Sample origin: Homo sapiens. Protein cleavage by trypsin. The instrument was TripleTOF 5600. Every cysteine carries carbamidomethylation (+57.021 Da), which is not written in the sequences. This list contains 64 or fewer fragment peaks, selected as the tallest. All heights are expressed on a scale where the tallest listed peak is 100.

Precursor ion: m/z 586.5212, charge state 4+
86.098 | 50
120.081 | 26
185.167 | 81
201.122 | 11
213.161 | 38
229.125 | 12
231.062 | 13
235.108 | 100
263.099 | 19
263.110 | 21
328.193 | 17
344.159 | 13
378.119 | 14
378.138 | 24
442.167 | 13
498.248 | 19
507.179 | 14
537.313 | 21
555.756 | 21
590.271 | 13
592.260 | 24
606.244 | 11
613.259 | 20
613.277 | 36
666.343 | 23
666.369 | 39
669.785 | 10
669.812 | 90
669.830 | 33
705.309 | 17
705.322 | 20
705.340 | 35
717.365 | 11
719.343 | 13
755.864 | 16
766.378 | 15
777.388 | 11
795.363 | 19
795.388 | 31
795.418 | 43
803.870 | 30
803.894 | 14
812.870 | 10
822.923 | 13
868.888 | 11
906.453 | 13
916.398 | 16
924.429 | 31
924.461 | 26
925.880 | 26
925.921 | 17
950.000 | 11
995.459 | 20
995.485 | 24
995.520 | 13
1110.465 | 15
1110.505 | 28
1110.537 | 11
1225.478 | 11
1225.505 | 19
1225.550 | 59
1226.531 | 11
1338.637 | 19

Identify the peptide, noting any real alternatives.
1) VIDFDENTALDDAEEESFRK (very strong, 99%)

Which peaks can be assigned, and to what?
mz,ion
537.313,y4
666.369,y5 +E
795.388,y6 +E
924.429,y7 +E
995.485,y8 +A
498.248,y8++
1110.505,y9 +D
555.756,y9++
1225.550,y10 +D
613.277,y10++
1338.637,y11 +L
669.812,y11++
705.322,y12++ +A
755.864,y13++ +T
812.870,y14++ +N
213.161,b2 +VI
590.271,b5 +DFD
777.388,y6-H2O
803.870,y14-H2O++
868.888,y15-NH3++
925.921,y16-H2O++
916.398,b8-H2O
185.167,a2
231.062,DD internal
235.108,SF internal
86.098,imm. L/I
120.081,imm. F

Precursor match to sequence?
Error +0.3 ppm vs. calculated m/z 586.5210.